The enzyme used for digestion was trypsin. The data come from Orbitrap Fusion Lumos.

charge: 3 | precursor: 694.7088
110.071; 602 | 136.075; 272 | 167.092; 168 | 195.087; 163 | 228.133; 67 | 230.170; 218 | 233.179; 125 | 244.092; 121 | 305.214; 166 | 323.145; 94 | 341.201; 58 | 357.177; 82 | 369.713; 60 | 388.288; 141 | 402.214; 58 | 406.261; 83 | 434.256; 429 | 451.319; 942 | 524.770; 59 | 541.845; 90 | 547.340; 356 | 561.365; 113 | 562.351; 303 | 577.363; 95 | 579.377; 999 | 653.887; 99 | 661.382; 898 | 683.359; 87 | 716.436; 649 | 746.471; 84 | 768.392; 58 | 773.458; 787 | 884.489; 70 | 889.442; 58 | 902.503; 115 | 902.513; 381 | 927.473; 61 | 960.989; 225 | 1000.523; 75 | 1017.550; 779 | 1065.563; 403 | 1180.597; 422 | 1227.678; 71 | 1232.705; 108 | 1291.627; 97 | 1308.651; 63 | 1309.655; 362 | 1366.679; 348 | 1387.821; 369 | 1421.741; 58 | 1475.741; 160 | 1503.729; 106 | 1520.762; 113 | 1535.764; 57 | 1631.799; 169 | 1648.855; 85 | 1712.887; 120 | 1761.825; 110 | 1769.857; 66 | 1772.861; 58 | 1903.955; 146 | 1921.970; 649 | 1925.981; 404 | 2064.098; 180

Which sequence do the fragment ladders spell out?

Precursor neutral mass is 2081.105 Da (m/z 694.7088, charge state 3+).

y fragments, read from the C-terminus, starting with one water and one proton (19.018):
y1 451.319: +432.301 = K(+304.21)
y2 579.377: +128.058 = Q
y3 716.436: +137.059 = H
y4 773.458: +57.022 = G
y5 902.503: +129.045 = E
y6 1065.563: +163.060 = Y
y8 1308.651: +243.088 = a gap, perhaps D + Q, or E + N, or G + W
y9 1421.741: +113.090 = L/I
y10 1535.764: +114.023 = N
y11 1648.855: +113.091 = L/I
Remainder from the last y ion to MH+: 433.26 = E with the terminal +304.21

b series read N-terminus first; origin at a proton (1.007):
b1 434.256: +433.249 = E with the terminal +304.21
b2 547.340: +113.084 = L/I
b3 661.382: +114.042 = N
b 1017.550: +356.168 = an unassigned stretch
b 1309.655: +292.105 = a gap, perhaps E + Y
b 1366.679: +57.024 = G
b 1503.729: +137.050 = H
b 1631.799: +128.070 = Q
The last b ion falls 432.30 short of MH+ minus water, which corresponds to K(+304.21)

Result: [TMTpro]-ELNL[243.088 Da]YEGHQK[TMTpro], incomplete where a mass is shown. Each L may be isoleucine.

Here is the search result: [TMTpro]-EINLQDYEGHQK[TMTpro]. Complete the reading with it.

243.088 Da is QD, whose residues add up to 243.086.
The peptide's calculated mass is 2081.104 Da.

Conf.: firm, 99%
Matched peaks: [(451.319, "y1"), (579.377, "y2"), (716.436, "y3"), (773.458, "y4"), (902.503, "y5"), (1065.563, "y6"), (1308.651, "y8"), (1421.741, "y9"), (1535.764, "y10"), (768.392, "y10(2+)"), (1648.855, "y11"), (434.256, "b1"), (547.340, "b2"), (661.382, "b3"), (1017.550, "b6"), (1309.655, "b8"), (1366.679, "b9"), (1503.729, "b10"), (1631.799, "b11"), (561.365, "y2-H2O"), (562.351, "y2-NH3"), (884.489, "y5-H2O"), (524.770, "y6-NH3(2+)"), (1000.523, "b6-NH3"), (406.261, "a1"), (1475.741, "a10"), (167.092, "int GH-CO"), (195.087, "int GH"), (228.133, "int IN"), (244.092, "int QD"), (323.145, "int GHQ"), (357.177, "int LQD"), (110.071, "imm. H"), (136.075, "imm. Y"), (305.214, "tag ion")]